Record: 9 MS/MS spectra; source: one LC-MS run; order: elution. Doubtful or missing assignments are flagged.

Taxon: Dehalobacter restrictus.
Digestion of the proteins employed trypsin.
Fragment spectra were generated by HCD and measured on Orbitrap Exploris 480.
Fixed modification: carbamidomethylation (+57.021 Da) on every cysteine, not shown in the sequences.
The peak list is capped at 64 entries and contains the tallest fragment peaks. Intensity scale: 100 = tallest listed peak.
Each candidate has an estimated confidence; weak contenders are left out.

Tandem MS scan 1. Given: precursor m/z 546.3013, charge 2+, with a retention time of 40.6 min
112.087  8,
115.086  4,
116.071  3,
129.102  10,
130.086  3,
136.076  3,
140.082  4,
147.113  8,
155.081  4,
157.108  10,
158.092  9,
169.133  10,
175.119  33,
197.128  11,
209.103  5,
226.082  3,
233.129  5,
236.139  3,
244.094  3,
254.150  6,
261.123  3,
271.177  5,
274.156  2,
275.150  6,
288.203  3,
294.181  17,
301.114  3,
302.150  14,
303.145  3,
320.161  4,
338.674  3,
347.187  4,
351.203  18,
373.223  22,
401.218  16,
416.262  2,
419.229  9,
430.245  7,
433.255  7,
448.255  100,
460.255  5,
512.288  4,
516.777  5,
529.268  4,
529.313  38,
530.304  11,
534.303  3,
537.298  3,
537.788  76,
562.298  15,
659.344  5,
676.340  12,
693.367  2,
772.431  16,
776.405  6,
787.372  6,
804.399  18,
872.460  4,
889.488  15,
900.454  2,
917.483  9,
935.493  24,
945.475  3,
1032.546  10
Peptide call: RYLENQLR
Reliability: 60%
Lower-ranked matches: RYLENQIR, probability 35%
Leucine and isoleucine cannot be told apart here.
Annotation for the leading candidate: 112.09 R-NH3 immonium; 136.08 Y immonium; 157.11 y1-H2O; 158.09 y1-NH3; 175.12 y1; 271.18 y2-NH3; 288.20 y2; 303.15 b2-NH3; 338.67 b5^2+; 416.26 y3; 433.26 b3; 530.30 y4; 534.30 a4; 537.30 p-H2O^2+; 537.79 p-NH3^2+; 562.30 b4; 659.34 y5; 676.34 b5; 772.43 y6; 776.41 a6; 787.37 b6-NH3; 804.40 b6; 889.49 a7; 900.45 b7-NH3; 917.48 b7; 935.49 y7

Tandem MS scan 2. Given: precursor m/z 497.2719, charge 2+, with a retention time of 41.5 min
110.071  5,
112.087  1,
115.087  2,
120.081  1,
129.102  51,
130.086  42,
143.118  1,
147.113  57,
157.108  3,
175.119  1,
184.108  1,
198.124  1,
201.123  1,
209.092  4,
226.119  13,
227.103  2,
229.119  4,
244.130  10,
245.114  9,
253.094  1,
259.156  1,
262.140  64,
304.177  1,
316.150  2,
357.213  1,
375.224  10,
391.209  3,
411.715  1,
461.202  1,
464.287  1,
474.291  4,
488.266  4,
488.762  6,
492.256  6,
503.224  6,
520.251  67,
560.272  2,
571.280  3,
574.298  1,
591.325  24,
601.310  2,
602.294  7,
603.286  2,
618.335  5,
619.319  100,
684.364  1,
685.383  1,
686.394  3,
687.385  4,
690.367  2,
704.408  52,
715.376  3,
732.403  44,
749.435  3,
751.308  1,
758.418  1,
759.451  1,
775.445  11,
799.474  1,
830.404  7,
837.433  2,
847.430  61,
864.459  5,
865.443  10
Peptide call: RFSEVIDK
Reliability: 99%
Lower-ranked matches: none found
Theoretical neutral mass: 992.5291 Da | Bond coverage: 7 of 7 | Source protein: DNA damage-inducible protein D (dinD, A0A857DGS0) | Residues: 42-49
Annotation: 112.09 R-NH3 immonium; 120.08 F immonium; 129.10 y1-H2O; 130.09 y1-NH3; 147.11 y1; 201.12 EV-CO internal; 229.12 EV internal; 244.13 y2-H2O; 245.11 y2-NH3; 262.14 y2; 304.18 b2; 316.15 SEV internal; 357.21 y3-H2O; 375.22 y3; 391.21 b3; 474.29 y4; 488.27 p-H2O^2+; 488.76 p-NH3^2+; 492.26 a4; 503.22 b4-NH3; 520.25 b4; 591.33 a5; 601.31 b5-H2O; 602.29 b5-NH3; 619.32 b5; 690.37 y6; 704.41 a6; 715.38 b6-NH3; 732.40 b6; 830.40 b7-NH3; 837.43 y7; 847.43 b7

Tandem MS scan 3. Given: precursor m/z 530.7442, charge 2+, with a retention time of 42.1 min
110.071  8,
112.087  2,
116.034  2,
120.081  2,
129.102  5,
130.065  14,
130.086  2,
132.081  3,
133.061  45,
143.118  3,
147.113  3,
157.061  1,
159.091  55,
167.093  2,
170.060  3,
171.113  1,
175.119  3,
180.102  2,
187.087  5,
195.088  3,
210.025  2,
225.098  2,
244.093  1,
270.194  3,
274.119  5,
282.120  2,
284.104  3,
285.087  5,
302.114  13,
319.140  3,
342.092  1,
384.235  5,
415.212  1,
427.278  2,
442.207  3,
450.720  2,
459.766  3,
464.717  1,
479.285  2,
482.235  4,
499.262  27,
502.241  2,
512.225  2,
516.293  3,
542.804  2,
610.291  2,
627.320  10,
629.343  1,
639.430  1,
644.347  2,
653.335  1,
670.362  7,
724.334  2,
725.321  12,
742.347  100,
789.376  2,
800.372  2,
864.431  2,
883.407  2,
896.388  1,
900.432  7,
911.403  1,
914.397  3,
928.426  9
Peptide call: RLNDQDWN
Reliability: 99%
Lower-ranked matches: none found
Theoretical neutral mass: 1059.4734 Da | Bond coverage: 6 of 7 | Source protein: Pyruvate:ferredoxin oxidoreductase (nifJ, A0A857DFJ8) | Residues: 1171-1178
Annotation: 112.09 R-NH3 immonium; 116.03 y1-NH3; 133.06 y1; 159.09 W immonium; 244.09 DQ internal; 270.19 b2; 302.11 y2-NH3; 319.14 y2; 384.24 b3; 464.72 b7^2+; 482.24 b4-NH3; 499.26 b4; 610.29 b5-NH3; 627.32 b5; 724.33 b6-H2O; 725.32 b6-NH3; 742.35 b6; 900.43 a7; 911.40 b7-NH3; 928.43 b7

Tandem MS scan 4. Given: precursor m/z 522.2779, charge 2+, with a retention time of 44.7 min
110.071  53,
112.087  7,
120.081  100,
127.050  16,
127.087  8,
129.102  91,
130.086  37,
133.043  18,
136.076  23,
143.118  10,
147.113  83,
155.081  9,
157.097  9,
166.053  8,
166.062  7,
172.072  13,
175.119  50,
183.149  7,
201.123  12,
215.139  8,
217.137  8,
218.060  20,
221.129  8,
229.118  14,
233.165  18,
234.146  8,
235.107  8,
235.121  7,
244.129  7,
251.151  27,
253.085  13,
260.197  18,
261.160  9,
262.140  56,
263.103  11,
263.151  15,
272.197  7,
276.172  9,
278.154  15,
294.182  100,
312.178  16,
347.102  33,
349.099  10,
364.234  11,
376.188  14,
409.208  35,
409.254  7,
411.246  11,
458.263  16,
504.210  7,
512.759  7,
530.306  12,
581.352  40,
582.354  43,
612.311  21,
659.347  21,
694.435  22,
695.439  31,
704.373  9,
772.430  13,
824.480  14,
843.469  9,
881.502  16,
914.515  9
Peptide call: EAALENIQR
Reliability: 90%
Lower-ranked matches: none found
Theoretical neutral mass: 1042.5407 Da | Bond coverage: 5 of 8 | Source protein: DegV family EDD domain-containing protein (GQ588_07805, A0A857DIJ6) | Residues: 147-155
Annotation: 112.09 R-NH3 immonium; 175.12 y1; 244.13 a3; 530.31 y4; 659.35 y5; 772.43 y6; 843.47 y7
Probably co-isolated: CGELGLVHR [z=2] - 218.06 b2; 312.18 y2; 347.10 b3; 411.25 y3; 581.35 y5; 694.44 y6

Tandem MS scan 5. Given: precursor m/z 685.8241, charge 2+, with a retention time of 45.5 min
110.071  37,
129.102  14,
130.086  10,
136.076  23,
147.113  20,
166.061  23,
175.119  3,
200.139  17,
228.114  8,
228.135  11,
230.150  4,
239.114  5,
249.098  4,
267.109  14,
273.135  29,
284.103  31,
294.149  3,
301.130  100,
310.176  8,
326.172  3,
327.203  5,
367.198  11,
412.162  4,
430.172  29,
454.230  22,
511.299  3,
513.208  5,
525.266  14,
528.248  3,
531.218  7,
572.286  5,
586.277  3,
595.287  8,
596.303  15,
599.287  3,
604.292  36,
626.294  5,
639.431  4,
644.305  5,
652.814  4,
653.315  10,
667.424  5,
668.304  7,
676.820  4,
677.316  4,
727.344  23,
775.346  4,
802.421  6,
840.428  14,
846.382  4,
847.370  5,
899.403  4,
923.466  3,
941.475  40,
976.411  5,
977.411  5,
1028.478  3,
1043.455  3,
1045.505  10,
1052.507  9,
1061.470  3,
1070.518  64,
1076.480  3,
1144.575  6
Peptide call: YHETIMAASGYK
Reliability: 99%
Lower-ranked matches: none found
Theoretical neutral mass: 1369.6336 Da | Bond coverage: 11 of 11 | Source protein: Hydrogenase small subunit (GQ588_03005, A0A857DG49) | Residues: 86-97
Annotation: 110.07 H immonium; 129.10 y1-H2O; 130.09 y1-NH3; 136.08 Y immonium; 147.11 y1; 239.11 HE-CO internal; 249.10 HE-H2O internal; 267.11 HE internal; 273.14 a2; 301.13 b2; 310.18 y2; 367.20 y3; 412.16 b3-H2O; 430.17 b3; 454.23 y4; 513.21 b4-H2O; 525.27 y5; 531.22 b4; 595.29 y11-H2O^2+; 596.30 y6; 604.29 y11^2+; 626.29 b5-H2O; 644.31 b5; 676.82 p-H2O^2+; 677.32 p-NH3^2+; 727.34 y7; 775.35 b6; 840.43 y8; 846.38 b7; 899.40 b8-H2O; 923.47 y9-H2O; 941.48 y9; 1043.46 b10-H2O; 1052.51 y10-H2O; 1061.47 b10; 1070.52 y10
Probably co-isolated: NLVNEGYAHNIK [z=2] - 228.14 b2; 327.20 b3; 511.30 y4; 802.42 y7; 1045.51 y9; 1144.58 y10

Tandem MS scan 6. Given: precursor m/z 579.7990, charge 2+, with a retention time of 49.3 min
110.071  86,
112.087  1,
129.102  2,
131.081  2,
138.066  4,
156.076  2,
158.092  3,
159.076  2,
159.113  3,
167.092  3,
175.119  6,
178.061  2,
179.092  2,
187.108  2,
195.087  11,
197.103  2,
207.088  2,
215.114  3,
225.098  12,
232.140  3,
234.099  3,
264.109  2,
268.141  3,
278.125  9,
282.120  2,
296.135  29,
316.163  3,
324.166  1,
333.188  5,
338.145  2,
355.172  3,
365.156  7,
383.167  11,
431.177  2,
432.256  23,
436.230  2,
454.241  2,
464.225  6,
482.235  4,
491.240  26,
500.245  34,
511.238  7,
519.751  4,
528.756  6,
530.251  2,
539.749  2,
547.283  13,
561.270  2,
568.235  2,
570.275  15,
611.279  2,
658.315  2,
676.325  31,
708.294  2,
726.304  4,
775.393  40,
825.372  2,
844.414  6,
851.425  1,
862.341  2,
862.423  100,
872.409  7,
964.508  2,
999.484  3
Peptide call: GHLDYEVIGR
Reliability: 85%
Lower-ranked matches: none found
Theoretical neutral mass: 1157.5829 Da | Bond coverage: 4 of 9 | Source protein: tRNA N6-adenosine threonylcarbamoyltransferase (tsaD, A0A857DLM0) | Residues: 153-162
Annotation: 110.07 H immonium; 112.09 R-NH3 immonium; 158.09 y1-NH3; 167.09 a2; 175.12 y1; 195.09 b2; 215.11 y2-NH3; 232.14 y2; 851.43 y7; 964.51 y8

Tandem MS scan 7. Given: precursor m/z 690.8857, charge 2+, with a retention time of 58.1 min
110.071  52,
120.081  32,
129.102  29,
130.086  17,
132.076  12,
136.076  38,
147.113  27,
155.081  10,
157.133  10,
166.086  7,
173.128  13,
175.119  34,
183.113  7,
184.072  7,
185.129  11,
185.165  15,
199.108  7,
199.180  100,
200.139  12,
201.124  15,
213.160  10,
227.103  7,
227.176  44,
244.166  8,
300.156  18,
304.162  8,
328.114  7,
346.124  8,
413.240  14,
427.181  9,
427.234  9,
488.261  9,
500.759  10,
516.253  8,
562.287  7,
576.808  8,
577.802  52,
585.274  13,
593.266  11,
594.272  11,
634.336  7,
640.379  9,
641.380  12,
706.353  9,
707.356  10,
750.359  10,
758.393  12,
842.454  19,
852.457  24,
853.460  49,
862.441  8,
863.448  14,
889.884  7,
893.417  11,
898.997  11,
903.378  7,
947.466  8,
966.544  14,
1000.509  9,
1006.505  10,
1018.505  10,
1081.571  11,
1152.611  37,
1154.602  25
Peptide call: LIPGLEHAEFVR
Reliability: 90%
Lower-ranked matches: none found
Theoretical neutral mass: 1379.7561 Da | Bond coverage: 5 of 11 | Source protein: Methylenetetrahydrofolate--tRNA-(uracil-5-)-methyltransferase TrmFO (trmFO, A0A857DJ34) | Residues: 294-305
Annotation: 110.07 H immonium; 120.08 F immonium; 175.12 y1; 199.18 a2; 227.18 b2; 300.16 GLE internal; 500.76 y8^2+; 577.80 y10^2+; 634.34 y11^2+; 758.39 y6; 1000.51 y8; 1154.60 y10

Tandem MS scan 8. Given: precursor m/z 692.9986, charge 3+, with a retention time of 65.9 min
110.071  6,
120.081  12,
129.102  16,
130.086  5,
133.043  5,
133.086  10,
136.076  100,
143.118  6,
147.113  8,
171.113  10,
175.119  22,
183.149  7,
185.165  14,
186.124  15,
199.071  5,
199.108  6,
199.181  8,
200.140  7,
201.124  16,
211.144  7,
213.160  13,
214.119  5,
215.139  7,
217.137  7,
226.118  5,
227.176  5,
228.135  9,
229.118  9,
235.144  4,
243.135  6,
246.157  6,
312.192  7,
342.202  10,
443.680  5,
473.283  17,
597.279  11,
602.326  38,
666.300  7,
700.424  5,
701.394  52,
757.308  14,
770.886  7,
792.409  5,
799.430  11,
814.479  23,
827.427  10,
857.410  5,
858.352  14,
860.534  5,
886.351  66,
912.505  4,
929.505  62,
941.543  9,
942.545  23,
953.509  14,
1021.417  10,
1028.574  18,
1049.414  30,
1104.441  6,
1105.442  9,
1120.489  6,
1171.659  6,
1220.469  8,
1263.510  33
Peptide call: RYYGGCEYVDIVENLAR
Reliability: 99%
Lower-ranked matches: none found
Theoretical neutral mass: 2075.9735 Da | Bond coverage: 11 of 16 | Source protein: Serine hydroxymethyltransferase (glyA, A0A857DN11) | Residues: 63-79
Annotation: 133.04 C(cam) immonium; 136.08 Y immonium; 175.12 y1; 185.17 IV-CO internal; 200.14 NL-CO internal; 201.12 DI-CO internal; 213.16 IV internal; 228.14 NL internal; 229.12 DI internal; 246.16 y2; 342.20 IVE internal; 443.68 b7^2+; 473.28 y4; 597.28 b5; 602.33 y5; 701.39 y6; 757.31 b6; 814.48 y7; 858.35 a7; 886.35 b7; 929.51 y8; 1021.42 a8; 1028.57 y9; 1049.41 b8; 1263.51 b10

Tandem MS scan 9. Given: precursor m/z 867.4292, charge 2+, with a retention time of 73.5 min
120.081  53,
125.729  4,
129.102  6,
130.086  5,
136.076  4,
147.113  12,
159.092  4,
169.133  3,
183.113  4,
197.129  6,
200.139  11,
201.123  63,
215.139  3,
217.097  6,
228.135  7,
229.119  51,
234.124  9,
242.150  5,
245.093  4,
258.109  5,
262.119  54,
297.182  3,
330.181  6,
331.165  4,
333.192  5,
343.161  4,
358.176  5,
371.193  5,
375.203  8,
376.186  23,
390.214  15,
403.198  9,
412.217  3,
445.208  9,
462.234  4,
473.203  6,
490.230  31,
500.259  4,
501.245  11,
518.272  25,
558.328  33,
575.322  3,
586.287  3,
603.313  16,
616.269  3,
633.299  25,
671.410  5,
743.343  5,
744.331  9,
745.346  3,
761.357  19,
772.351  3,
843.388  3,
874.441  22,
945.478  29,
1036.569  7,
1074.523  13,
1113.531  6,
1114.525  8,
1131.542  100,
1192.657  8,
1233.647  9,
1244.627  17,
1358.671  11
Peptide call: DIFNIGEALQDQGWK
Reliability: 99%
Lower-ranked matches: none found
Theoretical neutral mass: 1732.8420 Da | Bond coverage: 13 of 14 | Source protein: Tryptophan synthase beta chain (trpB, A0A857DIZ4) | Residues: 391-405
Annotation: 120.08 F immonium; 129.10 y1-H2O; 130.09 y1-NH3; 147.11 y1; 159.09 W immonium; 200.14 NI-CO internal; 201.12 a2; 228.14 NI internal; 229.12 b2; 234.12 FN-CO internal; 242.15 LQ internal; 258.11 GEA internal; 262.12 FN internal; 333.19 y2; 358.18 b3-H2O; 371.19 IGEA internal; 375.20 IFN internal; 376.19 b3; 390.21 y3; 462.23 a4; 473.20 b4-NH3; 490.23 b4; 500.26 y4-H2O; 501.25 y4-NH3; 518.27 y4; 575.32 a5; 586.29 b5-NH3; 603.31 b5; 616.27 y5-NH3; 633.30 y5; 743.34 y6-H2O; 744.33 y6-NH3; 761.36 y6; 772.35 b7-NH3; 843.39 b8-NH3; 874.44 y7; 945.48 y8; 1074.52 y9; 1113.53 y10-H2O; 1114.53 y10-NH3; 1131.54 y10; 1244.63 y11; 1358.67 y12